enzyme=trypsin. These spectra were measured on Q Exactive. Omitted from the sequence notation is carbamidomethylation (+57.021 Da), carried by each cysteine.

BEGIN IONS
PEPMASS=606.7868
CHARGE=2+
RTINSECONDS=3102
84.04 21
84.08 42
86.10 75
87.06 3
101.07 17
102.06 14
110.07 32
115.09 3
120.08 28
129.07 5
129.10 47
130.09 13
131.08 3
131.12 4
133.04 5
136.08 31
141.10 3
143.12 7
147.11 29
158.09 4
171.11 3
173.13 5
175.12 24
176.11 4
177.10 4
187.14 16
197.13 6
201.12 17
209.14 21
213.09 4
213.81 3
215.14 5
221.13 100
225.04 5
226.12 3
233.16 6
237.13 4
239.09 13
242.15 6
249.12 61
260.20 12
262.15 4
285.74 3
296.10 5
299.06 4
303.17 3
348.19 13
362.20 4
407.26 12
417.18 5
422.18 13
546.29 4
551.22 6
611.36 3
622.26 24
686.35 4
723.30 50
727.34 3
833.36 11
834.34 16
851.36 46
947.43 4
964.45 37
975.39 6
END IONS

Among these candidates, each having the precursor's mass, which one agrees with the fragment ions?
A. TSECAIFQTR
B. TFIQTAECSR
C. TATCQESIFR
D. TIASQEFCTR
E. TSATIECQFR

Option: B; peptide: TFIQTAECSR. The matched b and y ions number 1 for A, 10 for B, 1 for C, 2 for D and 1 for E.

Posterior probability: 99%
Labelled peaks:
ion	m/z
y1	175.12
y2	262.15
y3	422.18
y4	551.22
y5	622.26
y6	723.30
y7	851.36
y8	964.45
b2	249.12
b3	362.20
y1-NH3	158.09
y7-H2O	833.36
y7-NH3	834.34
y7-H2O(2+)	417.18
y8-NH3	947.43
a2	221.13
IQ internal	242.15
imm. E-H2O	84.04
imm. L/I	86.10
imm. Q	101.07
imm. E	102.06
imm. F	120.08
imm. C(cam)	133.04